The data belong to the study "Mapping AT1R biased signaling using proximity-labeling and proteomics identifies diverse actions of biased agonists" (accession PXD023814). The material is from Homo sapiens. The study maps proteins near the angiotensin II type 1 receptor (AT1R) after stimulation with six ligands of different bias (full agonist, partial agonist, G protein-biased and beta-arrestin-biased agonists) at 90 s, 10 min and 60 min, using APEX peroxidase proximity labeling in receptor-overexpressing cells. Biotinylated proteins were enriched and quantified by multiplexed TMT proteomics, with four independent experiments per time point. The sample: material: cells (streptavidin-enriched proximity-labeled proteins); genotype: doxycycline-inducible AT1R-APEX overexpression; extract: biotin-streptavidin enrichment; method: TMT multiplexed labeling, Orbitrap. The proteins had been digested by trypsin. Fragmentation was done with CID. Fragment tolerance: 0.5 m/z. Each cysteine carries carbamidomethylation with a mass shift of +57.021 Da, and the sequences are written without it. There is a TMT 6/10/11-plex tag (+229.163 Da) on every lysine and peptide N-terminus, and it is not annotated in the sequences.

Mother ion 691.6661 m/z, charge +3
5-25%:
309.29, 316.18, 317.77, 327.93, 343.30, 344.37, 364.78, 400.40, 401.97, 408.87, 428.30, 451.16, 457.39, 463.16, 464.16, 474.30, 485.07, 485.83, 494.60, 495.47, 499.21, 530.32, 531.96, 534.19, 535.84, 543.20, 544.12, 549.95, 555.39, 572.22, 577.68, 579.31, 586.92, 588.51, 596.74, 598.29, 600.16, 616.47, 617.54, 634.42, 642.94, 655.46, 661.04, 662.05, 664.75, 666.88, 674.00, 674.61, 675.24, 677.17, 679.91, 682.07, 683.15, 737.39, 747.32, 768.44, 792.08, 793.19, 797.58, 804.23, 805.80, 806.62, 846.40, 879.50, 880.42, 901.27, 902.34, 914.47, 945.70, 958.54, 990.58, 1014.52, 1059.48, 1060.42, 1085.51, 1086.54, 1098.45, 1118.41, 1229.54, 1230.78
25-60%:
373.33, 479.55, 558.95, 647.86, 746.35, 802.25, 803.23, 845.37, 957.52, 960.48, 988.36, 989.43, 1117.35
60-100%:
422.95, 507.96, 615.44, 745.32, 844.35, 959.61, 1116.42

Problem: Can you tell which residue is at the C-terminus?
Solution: Histidine [H].

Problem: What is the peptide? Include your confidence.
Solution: LNCQVIGASVDSHFCH
Match probability: 0.99

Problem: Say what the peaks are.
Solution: 316.18: y2; 343.30: b1; 451.16: y7^2; 457.39: b2; 463.16: y3; 464.16: y3 iso1; 494.60: y8^2; 530.32: y9^2; 543.20: b8^2; 558.95: y10^2; 577.68: y15^3 or b9-H2O^2; 586.92: b9^2; 600.16: y4; 615.44: y11^2; 664.75: y12^2; 737.39: b12^2; 745.32: b4; 746.35: b4 iso1; 802.25: y6; 803.23: y6 iso1; 805.80: b13^2; 844.35: b5; 845.37: b5 iso1; 879.50: b14^2; 901.27: y7; 902.34: y7 iso1; 957.52: b6; 958.54: b6 iso1; 959.61: b15^2; 988.36: y8; 989.43: y8 iso1; 1014.52: b7; 1059.48: y9; 1085.51: b8; 1098.45: y10-H2O; 1116.42: y10; 1117.35: y10 iso1; 1229.54: y11

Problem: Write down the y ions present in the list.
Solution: y2, y3, y4, y6, y7, y8, y9, y10, y11 and y12.

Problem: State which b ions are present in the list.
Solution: b1, b2, b4, b5, b6, b7, b8, b9, b12, b13, b14 and b15.

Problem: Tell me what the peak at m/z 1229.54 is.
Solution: m/z 1229.54, ion y11, the last 11 residues (IGASVDSHFCH), charge 1+.

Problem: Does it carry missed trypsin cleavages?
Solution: No missed cleavages.